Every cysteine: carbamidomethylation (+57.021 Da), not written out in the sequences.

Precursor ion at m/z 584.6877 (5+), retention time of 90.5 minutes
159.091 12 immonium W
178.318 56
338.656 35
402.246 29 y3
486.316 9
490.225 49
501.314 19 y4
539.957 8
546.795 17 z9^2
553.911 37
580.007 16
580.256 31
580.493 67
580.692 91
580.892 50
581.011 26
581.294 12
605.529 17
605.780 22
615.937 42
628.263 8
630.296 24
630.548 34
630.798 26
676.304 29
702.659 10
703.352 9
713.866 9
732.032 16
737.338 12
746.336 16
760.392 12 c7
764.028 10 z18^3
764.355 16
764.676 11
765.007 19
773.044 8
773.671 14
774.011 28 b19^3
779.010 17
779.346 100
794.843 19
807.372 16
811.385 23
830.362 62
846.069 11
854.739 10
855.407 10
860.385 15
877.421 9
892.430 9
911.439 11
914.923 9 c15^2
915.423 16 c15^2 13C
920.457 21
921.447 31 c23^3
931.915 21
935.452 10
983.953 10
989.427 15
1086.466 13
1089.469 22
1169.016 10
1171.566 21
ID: TAGIDREHLTQWCNEHGWQVVLNR, fairly high, 90%
Modifications: only the fixed ones
Molecular formula: C126H191N41O38S
Theoretical neutral mass: 2918.3994 Da
Precursor error: +0.9 ppm
Neutral mass: 2918.402 Da

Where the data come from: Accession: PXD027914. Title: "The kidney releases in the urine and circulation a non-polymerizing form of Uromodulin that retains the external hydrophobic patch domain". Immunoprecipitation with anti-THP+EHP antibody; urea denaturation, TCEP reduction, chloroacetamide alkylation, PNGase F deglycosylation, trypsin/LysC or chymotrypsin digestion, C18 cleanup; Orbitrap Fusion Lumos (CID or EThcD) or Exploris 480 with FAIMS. The sample: organism: Homo sapiens; method: Orbitrap Fusion Lumos, trypsin digest, EThcD. Proteins were digested with trypsin. The spectra were recorded with EThcD fragmentation.